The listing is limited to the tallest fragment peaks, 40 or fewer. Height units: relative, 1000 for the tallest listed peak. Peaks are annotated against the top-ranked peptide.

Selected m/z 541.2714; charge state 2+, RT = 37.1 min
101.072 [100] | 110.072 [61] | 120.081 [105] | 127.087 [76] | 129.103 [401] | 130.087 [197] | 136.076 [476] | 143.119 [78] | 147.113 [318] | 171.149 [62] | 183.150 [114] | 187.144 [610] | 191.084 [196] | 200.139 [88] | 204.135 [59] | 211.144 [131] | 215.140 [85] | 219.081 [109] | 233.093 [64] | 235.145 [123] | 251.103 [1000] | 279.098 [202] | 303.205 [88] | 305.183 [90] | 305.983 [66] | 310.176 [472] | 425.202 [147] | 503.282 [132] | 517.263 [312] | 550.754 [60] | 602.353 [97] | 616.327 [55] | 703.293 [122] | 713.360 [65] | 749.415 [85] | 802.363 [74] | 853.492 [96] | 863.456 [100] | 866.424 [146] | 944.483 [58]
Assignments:
- y1, 147.113
- y3, 303.205
- y5, 503.282
- y6, 602.353
- y7, 749.415
- y8, 863.456
- b2, 219.081
- y1-H2O, 129.103
- y1-NH3, 130.087
- a2, 191.084
- F immonium, 120.081
Possible sequences:
#1 M(+15.99)ANFVAEGVK, 99%
Theoretical neutral mass: 1080.5274 Da
Error: +0.8 ppm
Protein: Flavodoxin (fldX, Q187W1)
Order not fixed by the main ion series: M1-A2, A6-E7, G8-V9

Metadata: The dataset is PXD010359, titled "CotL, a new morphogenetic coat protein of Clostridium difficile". The material is from Clostridioides difficile 630. Proteins were cut into peptides with trypsin. Fragmentation by HCD; spectra measured on Q Exactive HF.